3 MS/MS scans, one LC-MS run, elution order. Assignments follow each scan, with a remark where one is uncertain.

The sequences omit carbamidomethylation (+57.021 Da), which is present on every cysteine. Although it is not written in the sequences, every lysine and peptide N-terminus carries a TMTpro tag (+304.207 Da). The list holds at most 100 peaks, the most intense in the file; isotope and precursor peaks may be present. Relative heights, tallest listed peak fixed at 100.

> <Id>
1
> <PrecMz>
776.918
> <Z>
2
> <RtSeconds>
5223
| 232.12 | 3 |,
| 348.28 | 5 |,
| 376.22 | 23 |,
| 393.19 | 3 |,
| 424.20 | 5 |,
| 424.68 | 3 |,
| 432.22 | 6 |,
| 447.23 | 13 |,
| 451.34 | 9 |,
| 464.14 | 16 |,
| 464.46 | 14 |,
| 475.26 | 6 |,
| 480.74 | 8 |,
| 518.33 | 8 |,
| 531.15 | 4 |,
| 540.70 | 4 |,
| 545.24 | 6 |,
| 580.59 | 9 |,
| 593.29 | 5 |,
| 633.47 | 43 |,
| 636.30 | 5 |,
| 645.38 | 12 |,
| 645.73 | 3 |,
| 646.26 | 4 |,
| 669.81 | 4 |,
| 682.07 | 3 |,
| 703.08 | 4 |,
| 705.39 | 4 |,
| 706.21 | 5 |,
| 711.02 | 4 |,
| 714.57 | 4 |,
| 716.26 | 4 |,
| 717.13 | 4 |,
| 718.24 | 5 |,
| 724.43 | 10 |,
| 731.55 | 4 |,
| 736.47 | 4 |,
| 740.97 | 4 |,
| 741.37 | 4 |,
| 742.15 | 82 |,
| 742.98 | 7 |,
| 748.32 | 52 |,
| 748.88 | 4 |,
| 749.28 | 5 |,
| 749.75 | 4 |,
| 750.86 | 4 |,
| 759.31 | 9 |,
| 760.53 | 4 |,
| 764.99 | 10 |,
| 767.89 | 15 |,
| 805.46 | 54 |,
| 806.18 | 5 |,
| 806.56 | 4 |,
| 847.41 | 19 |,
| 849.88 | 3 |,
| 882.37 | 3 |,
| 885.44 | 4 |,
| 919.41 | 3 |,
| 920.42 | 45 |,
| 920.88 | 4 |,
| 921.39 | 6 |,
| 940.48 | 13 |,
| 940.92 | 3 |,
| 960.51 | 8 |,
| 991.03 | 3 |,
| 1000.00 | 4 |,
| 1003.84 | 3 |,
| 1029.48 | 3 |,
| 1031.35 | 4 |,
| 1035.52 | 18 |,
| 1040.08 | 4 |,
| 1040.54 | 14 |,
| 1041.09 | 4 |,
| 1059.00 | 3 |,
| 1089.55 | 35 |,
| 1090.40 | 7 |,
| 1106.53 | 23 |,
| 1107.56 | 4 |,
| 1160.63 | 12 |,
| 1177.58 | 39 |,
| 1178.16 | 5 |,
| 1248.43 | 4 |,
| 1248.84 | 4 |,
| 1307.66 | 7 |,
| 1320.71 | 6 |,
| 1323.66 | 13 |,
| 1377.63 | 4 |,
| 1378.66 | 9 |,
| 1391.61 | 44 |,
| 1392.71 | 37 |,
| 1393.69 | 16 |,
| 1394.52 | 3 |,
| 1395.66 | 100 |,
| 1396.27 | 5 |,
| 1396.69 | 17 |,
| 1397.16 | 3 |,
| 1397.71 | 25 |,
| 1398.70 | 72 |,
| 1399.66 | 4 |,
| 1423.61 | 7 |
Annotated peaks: nothing assigned
Matches: no peptide assigned

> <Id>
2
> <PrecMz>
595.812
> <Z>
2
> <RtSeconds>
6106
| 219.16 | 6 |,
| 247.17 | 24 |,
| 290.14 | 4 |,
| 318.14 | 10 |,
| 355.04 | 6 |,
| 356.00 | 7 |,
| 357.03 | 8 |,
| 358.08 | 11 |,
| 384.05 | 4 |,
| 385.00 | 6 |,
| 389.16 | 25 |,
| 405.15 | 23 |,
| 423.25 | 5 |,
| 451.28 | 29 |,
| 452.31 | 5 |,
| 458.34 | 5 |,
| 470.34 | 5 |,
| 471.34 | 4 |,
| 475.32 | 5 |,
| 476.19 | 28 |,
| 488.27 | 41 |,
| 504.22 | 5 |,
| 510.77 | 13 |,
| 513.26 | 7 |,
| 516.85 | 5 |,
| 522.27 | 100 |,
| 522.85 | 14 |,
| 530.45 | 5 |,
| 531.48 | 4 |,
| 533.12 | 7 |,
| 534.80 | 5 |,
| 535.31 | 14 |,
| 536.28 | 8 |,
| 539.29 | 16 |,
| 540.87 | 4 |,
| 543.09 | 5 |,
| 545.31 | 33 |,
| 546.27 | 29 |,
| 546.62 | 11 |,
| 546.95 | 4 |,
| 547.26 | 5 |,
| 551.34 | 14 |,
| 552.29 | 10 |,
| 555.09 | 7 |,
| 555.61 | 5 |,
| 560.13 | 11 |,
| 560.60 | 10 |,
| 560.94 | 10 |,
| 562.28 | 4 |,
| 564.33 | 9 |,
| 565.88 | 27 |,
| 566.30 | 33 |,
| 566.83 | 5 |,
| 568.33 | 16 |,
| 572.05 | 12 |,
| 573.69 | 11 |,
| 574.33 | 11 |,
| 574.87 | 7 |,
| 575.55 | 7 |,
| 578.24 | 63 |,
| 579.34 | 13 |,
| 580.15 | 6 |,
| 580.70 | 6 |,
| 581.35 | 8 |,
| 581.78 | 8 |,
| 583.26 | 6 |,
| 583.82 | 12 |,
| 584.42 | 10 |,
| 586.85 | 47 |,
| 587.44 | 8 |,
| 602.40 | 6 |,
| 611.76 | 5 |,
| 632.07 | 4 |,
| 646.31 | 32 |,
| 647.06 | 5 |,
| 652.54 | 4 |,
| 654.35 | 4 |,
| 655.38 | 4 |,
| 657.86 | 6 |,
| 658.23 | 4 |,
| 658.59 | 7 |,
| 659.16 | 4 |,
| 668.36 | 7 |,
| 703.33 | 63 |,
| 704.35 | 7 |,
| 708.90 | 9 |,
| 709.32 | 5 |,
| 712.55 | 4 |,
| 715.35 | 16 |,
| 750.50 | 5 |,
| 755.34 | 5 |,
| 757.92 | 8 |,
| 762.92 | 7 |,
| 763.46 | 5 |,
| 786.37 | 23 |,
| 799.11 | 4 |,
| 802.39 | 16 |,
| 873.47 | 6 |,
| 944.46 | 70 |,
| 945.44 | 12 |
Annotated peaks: nothing assigned
Matches: no peptide assigned

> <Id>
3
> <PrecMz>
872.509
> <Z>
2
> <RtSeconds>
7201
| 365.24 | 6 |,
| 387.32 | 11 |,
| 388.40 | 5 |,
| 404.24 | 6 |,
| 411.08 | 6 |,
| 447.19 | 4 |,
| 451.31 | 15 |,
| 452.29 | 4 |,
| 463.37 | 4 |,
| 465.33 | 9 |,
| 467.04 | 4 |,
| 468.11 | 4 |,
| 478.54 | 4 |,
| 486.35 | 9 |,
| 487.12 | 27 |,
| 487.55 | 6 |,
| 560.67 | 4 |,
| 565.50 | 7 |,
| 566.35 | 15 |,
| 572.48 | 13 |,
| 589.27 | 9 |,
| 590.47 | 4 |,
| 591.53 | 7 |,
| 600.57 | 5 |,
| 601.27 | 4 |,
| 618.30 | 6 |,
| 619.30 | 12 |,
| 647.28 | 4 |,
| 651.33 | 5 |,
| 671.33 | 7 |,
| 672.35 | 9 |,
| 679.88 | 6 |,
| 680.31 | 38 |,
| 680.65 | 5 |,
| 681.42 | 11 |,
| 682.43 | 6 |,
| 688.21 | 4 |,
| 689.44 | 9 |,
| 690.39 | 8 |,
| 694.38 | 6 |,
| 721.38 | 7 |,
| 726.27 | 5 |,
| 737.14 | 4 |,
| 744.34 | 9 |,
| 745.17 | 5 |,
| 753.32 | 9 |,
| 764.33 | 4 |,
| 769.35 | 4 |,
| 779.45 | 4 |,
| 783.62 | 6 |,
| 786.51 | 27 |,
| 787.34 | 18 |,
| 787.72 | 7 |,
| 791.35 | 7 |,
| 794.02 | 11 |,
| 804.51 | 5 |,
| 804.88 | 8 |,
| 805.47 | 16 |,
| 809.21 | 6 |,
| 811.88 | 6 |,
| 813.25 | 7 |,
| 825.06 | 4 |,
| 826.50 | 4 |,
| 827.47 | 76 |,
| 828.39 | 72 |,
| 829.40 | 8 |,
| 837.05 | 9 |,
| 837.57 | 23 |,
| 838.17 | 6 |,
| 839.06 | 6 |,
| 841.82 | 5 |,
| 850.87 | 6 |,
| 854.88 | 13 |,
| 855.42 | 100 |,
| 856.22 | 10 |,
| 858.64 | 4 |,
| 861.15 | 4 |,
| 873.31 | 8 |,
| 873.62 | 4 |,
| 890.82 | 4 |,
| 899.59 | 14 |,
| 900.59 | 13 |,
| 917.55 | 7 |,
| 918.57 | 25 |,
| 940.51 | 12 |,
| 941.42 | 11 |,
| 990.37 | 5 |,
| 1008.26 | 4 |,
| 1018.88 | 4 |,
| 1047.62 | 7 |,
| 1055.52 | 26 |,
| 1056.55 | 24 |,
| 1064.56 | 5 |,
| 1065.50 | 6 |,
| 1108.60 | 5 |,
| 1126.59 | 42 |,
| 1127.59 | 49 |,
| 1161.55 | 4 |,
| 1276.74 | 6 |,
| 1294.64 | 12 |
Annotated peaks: nothing assigned
Matches: unknown

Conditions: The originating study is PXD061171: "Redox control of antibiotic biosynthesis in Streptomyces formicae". Material from Streptomyces formicae was analysed. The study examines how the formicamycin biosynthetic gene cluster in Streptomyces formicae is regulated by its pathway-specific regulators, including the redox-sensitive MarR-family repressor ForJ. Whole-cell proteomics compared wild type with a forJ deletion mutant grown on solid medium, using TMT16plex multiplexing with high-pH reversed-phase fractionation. Experimental condition: material: whole-cell biomass; medium: SFM agar; time: 5 days growth. Enzyme: trypsin. Peptides were fragmented with CID and the spectra were recorded on Orbitrap Eclipse. The fragment scans are low resolution (about ±0.5 m/z).